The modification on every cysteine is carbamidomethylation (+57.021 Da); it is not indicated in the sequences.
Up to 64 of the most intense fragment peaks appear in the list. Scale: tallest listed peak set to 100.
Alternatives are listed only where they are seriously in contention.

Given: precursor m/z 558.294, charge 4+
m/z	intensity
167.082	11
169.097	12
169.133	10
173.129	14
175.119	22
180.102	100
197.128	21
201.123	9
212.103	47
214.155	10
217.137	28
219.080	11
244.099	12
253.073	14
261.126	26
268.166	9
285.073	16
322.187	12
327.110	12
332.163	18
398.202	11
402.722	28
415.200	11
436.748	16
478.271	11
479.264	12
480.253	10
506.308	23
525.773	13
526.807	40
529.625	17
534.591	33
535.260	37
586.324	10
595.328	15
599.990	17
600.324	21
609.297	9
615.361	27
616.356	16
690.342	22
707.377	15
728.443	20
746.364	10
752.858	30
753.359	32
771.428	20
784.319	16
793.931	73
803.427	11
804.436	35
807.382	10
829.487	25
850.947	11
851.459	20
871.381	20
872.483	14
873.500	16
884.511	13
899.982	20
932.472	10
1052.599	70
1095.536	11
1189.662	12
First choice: LM[+15.9949]ATPNPSNVHPALGAHFIAR (99%)
PTMs: oxidation on M2; Formula: C99H156N30O27S; Calculated mass: 2229.1477 Da; Bond coverage: 13 of 20; Source protein: RNA-binding protein with multiple splicing 2 (RBPMS2, Q6ZRY4); Species: Homo sapiens; Order not fixed by the main ion series: L1-M2, P7-V10, G15-A16, F18-A20
Annotation:
175.119: y1 +R
506.308: y4 +FIA
322.187: y5++ +H
771.428: y7 +GA
884.511: y8 +L
478.271: y9++ +A
1052.599: y10 +P
526.807: y10++
1189.662: y11 +H
595.328: y11++
793.931: y15++
529.625: y15+++
850.947: y16++ +N
599.990: y17+++ +P
261.126: b2 +LM[+15.9949]
332.163: b3 +A
197.128: b2-CH4SO
268.166: b3-CH4SO
415.200: b4-H2O
398.202: internal PSNV
535.260: internal PSNVH
609.297: internal PNPSNV
600.324: y17+++ 13C

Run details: Sample origin: Homo sapiens. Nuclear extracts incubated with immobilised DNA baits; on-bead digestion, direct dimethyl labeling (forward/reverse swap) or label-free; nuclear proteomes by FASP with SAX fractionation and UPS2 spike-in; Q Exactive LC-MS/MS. Recorded for this sample: method: label-free. Protease used: trypsin. These are HCD spectra.